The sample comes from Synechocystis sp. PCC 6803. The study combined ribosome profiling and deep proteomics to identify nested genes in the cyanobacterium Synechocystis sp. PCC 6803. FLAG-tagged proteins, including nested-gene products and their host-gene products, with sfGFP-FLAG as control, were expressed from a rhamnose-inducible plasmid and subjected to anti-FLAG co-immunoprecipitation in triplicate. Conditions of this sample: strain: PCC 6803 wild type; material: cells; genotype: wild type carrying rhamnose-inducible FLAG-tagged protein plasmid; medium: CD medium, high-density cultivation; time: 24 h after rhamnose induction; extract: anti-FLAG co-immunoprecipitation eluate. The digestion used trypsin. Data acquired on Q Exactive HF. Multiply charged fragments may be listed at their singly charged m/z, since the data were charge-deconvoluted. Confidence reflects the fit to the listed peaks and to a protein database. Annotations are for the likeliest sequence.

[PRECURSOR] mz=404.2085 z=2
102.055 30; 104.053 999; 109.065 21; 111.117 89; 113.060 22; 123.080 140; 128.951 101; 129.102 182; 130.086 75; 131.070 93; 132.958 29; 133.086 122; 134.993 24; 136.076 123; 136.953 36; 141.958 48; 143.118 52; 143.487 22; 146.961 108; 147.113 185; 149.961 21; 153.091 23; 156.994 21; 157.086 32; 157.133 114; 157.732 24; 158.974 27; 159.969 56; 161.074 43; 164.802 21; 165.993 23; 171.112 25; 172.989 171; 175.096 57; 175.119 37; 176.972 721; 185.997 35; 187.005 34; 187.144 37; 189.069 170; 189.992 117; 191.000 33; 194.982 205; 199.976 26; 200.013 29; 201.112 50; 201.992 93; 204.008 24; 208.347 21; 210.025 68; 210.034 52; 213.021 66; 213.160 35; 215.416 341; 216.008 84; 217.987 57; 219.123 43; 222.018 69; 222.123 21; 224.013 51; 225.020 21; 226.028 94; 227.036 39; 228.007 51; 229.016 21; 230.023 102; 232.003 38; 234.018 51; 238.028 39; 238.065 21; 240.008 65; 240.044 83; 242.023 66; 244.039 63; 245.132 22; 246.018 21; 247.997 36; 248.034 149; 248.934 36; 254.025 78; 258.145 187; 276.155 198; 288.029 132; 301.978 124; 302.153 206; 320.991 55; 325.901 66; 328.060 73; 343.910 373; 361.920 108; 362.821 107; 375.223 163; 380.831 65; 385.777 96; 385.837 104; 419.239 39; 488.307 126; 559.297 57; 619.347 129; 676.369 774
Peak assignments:
147.113 y1 +K
276.155 y2 +E
375.223 y3 +V
488.307 y4 +L
619.347 y5 +M
676.369 y6 +G
189.069 b2 +MG
129.102 y1-H2O
130.086 y1-NH3
258.145 y2-H2O
161.074 a2
302.153 int(GML)
102.055 immonium E
104.053 immonium M
Candidates: {"MGMLVEK": "very high"}
Calculated monoisotopic mass: 806.4030 Da
Precursor mass error: -0.7 ppm
Matched intensity: 35%
From protein: Peroxiredoxin sll1621 (sll1621, P73728)
Residues: 115-121